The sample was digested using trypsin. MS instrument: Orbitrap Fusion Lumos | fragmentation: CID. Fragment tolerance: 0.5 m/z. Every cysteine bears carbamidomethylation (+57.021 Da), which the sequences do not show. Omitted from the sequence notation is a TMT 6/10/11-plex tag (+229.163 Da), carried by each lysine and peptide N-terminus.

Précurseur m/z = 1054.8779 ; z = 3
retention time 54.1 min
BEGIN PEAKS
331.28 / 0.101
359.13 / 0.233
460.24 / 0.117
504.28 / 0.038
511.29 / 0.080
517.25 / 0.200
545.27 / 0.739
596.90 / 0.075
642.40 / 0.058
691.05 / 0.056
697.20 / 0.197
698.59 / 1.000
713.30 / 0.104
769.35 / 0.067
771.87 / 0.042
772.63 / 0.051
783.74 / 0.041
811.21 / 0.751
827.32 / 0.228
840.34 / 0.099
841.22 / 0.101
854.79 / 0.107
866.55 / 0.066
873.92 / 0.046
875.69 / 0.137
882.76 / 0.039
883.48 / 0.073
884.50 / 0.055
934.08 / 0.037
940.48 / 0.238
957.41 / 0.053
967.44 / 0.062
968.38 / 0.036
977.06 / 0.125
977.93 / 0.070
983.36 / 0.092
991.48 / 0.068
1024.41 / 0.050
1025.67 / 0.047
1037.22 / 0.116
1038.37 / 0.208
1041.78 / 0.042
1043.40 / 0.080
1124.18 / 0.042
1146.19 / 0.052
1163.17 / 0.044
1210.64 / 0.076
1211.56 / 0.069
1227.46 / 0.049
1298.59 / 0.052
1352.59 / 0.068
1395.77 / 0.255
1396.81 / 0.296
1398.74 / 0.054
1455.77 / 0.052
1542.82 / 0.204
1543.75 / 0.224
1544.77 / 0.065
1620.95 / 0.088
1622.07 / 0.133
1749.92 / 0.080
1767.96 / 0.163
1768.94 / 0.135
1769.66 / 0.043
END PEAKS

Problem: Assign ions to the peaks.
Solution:
y2: 504.28
y5: 866.55
y6: 967.44
y9: 1298.59
y10: 1395.77
y10(2+): 698.59
y12: 1620.95
y12(2+): 811.21
y13(2+): 854.79
y16(2+): 977.06
y24(2+): 1352.59
b2: 460.24
b5: 769.35
b6: 840.34
b8: 1024.41
b10: 1210.64
b12: 1398.74
b13: 1455.77
b14: 1542.82
b14(2+): 771.87
b16: 1767.96
y1-NH3: 359.13
b16-H2O: 1749.92
b16-H2O(2+): 875.69
y6 M+1: 968.38
b10 M+1: 1211.56
b14 M+1: 1543.75
b16 M+1: 1768.94

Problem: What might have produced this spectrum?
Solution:
#1 MVPPDAPSSVSTGSPQPPSFTYAQQK (confidence 99%)